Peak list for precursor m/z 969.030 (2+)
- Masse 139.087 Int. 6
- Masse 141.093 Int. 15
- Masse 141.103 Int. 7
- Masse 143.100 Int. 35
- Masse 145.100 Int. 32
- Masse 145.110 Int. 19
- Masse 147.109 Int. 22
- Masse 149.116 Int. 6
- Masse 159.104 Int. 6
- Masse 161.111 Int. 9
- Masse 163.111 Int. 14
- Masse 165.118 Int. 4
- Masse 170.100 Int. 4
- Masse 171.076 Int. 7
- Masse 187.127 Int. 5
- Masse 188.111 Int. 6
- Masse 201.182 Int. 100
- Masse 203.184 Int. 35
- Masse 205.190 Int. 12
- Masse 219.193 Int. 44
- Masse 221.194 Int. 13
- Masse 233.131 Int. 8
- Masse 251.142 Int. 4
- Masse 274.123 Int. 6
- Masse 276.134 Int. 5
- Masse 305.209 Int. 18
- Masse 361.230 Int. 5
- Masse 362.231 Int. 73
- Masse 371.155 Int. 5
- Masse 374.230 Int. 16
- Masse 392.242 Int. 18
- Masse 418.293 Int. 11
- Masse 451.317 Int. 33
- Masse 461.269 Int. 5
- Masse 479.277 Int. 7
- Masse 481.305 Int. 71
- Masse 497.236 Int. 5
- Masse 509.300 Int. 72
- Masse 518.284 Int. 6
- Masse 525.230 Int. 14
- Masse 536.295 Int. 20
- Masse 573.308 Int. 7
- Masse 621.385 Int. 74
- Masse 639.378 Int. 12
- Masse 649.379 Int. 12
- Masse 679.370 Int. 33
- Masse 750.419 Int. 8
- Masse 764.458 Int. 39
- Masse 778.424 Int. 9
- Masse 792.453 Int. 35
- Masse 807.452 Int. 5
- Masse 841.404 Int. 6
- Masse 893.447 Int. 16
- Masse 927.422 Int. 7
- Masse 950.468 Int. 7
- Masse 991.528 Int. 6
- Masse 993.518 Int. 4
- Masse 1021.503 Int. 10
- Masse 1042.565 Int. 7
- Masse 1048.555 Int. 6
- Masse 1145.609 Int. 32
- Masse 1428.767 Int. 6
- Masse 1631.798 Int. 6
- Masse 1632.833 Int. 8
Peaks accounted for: intact tag (305.209) | b1 (362.231) | int(PSGE) (371.155) | y1 (451.317) | a2 (481.305) | b2 (509.300) | int(PGPSGE) (525.230) | y9²⁺ (573.308) | y3 (621.385) | b4 (679.370) | y4 (750.419) | a5 (764.458) | b5 (792.453) | y5 (807.452) | y7 (991.528) | y8 (1048.555) | y9 (1145.609) | y12 (1428.767)
Matches:
#1 (itraq8)-GFP(ox)GLPGPSGEP(ox)GK(itraq8) 75%

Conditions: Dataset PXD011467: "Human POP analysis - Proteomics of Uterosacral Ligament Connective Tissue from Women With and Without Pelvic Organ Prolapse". The sample is from Homo sapiens. Experimental condition: material: uterosacral ligament connective tissue. Protease: trypsin. The instrument in this experiment was Q Exactive.